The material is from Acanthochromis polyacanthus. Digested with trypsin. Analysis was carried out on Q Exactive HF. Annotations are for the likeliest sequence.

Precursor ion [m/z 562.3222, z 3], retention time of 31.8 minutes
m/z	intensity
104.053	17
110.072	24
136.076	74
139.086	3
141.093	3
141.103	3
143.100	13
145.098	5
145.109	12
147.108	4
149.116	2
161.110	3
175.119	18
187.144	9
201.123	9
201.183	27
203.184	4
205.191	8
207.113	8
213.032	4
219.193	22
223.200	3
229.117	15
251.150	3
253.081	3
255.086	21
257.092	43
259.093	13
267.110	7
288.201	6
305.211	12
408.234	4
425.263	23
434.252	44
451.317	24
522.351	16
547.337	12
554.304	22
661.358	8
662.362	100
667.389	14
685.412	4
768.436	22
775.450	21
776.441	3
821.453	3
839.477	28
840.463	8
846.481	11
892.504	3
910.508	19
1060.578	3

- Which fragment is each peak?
  imm H = 110.072 | y1 = 175.119 | int(ID-CO) = 201.123 | int(ID) = 229.117 | int(HI) = 251.150 | int(EH) = 267.110 | y2 = 288.201 | tag ion = 305.211 | y3-NH3 = 408.234 | y3 = 425.263 | b1 = 434.252 | b2 = 547.337 | y4 = 554.304 | b3 = 662.362 | y5 = 667.389 | y6 = 768.436 | b4 = 775.450 | y7-H2O = 821.453 | y7 = 839.477 | b5 = 846.481 | y8-H2O = 892.504 | y8 = 910.508

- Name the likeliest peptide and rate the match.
  1. [+304.2054]-EIDIAATLEHIR, firm, 99%

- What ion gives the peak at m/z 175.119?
  Identity of m/z 175.119: y1 - the last residue (R), charge 1+.

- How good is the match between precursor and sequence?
  The calculated value is m/z 562.3227, and the resulting error is -0.9 ppm.